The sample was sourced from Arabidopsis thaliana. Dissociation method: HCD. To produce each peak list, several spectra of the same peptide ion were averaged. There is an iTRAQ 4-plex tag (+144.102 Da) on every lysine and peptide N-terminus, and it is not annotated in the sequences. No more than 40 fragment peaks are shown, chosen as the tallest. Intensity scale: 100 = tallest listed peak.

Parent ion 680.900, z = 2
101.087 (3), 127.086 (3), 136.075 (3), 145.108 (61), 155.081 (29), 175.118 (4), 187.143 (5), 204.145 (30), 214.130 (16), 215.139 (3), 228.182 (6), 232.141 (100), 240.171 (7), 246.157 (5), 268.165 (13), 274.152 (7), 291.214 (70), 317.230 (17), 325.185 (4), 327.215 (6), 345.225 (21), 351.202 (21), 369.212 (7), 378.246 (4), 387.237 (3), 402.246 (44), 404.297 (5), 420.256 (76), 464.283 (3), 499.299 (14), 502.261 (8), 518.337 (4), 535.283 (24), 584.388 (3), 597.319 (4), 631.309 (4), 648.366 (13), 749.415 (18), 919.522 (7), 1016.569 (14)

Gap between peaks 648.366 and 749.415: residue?
A residue mass of 101.048, that of threonine (T), matches the observed gap of 101.049.

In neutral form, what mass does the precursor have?
It is 1359.785 Da, since (m/z − 1.00728) × 2 gives that value.

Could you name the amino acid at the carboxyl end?
K, that is, lysine.

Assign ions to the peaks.
291.214: y1, 420.256: y2, 535.283: y3, 648.366: y4, 749.415: y5, 919.522: y7, 1016.569: y8, 232.141: b1, 345.225: b2, 499.299: b4, 402.246: y2-H2O, 327.215: b2-H2O, 204.145: a1, 317.230: a2, 127.086: int. PG-CO, 155.081: int. PG, 187.143: int. IT-CO, 215.139: int. IT, 268.165: int. LPG, 369.212: int. PGIT, 597.319: int. PGITID, 145.108: whole tag

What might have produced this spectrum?
- SLPGITIDEK: confident

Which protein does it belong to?
Dihydrolipoyl dehydrogenase 1, mitochondrial (LPD1, Q9M5K3), residues 190 to 199; it is shared, with other genes numbering 1.

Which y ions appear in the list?
y1, y2, y3, y4, y5, y7 and y8.

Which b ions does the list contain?
b1, b2 and b4.

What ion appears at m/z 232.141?
That peak, m/z 232.141, is b1: the first residue (S), charge 1+.